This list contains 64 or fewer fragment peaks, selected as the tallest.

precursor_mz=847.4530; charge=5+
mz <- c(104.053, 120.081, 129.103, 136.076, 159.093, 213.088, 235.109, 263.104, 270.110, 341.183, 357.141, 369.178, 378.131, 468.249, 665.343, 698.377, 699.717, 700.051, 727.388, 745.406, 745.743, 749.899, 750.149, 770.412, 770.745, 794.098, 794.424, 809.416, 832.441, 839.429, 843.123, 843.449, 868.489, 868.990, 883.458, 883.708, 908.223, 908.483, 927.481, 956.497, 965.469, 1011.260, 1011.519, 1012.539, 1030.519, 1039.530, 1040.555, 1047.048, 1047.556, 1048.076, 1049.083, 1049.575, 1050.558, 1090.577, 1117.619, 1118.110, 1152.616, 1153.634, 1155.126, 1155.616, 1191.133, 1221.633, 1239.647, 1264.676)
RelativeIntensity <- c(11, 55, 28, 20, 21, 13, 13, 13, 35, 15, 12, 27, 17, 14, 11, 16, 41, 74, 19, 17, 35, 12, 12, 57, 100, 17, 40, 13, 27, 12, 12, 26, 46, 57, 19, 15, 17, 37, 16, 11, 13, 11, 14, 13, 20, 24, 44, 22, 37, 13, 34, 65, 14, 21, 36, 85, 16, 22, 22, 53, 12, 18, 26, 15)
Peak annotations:
ion	m/z
y16++	868.489
y19++ +PTY	1049.083
y19+++	699.717
y21+++ +PD	770.412
y22+++ +A	794.098
b9	908.483
b10 +M	1039.530
b11 +L	1152.616
b12 +S	1239.647
b18++	927.481
b20++ +AP	1011.519
y7-NH3	727.388
y19-NH3++	1040.555
b4-H2O	369.178
b12-H2O	1221.633
internal-PGD	270.110
internal-SPGD	357.141
internal-PGDVV	468.249
imm M	104.053
imm F	120.081
imm Y	136.076
y19+++ M+1	700.051
y21+++ M+1	770.745
y16++ M+1	868.990
Putative peptide: EGLSHLSLAMLSPGDVVFAPDPTYPIHTYAPVIAGADVRR [fairly confident]
Modifications: none; Molecular formula: C192H298N50O56S; Matched intensity: 48%; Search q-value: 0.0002; Source protein: Aminotransferase (DVU_0891, Q72DN8); Location: 105-144; Protein's organism: Nitratidesulfovibrio vulgaris; Observed mass: 4232.229 Da; Stretches of unproven order: E1-A9, P13-F18, P22-Y24, P25-R40

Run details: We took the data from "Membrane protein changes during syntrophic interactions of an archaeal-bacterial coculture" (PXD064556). Species listed for the study: Nitratidesulfovibrio vulgaris str. Hildenborough and Methanococcus maripaludis S2. Conditions of this sample: material: whole cells; medium: CCMA medium, anaerobic, 37 °C; time: stationary phase. Protein digestion was performed with trypsin. Tandem mass spectra were obtained on Orbitrap Exploris 480 by means of HCD fragmentation.